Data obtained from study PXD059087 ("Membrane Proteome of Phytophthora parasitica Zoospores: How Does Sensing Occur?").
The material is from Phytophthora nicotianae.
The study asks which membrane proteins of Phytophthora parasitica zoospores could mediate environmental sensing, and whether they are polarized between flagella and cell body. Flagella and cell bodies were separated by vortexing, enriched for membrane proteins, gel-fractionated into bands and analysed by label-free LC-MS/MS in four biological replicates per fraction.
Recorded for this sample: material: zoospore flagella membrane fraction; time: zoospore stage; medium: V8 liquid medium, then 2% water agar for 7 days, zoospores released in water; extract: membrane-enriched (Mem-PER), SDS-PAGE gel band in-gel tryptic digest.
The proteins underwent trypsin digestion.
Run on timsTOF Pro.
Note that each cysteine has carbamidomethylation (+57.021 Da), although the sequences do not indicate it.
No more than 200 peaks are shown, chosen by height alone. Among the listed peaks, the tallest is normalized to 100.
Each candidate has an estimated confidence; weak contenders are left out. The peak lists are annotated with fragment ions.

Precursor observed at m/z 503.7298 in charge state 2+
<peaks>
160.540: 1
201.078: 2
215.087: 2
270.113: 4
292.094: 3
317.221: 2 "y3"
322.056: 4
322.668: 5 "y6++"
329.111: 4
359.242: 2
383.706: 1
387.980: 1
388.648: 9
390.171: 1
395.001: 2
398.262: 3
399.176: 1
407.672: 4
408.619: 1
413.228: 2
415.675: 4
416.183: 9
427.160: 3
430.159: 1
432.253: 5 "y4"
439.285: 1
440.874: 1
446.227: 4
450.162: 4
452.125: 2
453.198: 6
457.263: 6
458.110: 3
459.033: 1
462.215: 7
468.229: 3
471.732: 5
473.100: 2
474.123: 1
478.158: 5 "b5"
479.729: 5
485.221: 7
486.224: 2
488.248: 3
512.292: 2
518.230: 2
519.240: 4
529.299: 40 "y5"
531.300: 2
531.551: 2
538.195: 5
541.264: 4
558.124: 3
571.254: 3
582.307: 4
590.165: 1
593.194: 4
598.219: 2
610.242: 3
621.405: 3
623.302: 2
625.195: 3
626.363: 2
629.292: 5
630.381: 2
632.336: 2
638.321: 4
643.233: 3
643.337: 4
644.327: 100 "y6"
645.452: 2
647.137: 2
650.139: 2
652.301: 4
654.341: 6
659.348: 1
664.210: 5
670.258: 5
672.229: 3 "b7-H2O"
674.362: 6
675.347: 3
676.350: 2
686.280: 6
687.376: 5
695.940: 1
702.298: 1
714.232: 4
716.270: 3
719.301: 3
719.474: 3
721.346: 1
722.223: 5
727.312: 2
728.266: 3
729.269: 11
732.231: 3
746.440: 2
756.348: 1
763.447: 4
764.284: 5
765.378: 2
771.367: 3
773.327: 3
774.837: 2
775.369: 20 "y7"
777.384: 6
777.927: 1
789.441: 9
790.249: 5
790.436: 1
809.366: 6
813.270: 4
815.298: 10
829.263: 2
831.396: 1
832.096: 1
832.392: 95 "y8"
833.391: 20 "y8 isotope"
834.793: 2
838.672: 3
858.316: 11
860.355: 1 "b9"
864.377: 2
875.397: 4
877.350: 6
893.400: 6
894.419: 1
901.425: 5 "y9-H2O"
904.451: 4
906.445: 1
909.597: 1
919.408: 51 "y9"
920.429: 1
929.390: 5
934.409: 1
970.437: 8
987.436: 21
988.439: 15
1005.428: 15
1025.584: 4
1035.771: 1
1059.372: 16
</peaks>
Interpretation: SSGMDPDGIK 0.99
Formula: C40H67N11O17S
Calculated mass: 1005.4437 Da
Error: +1.3 ppm
Order not shown by the fragments: G8-I9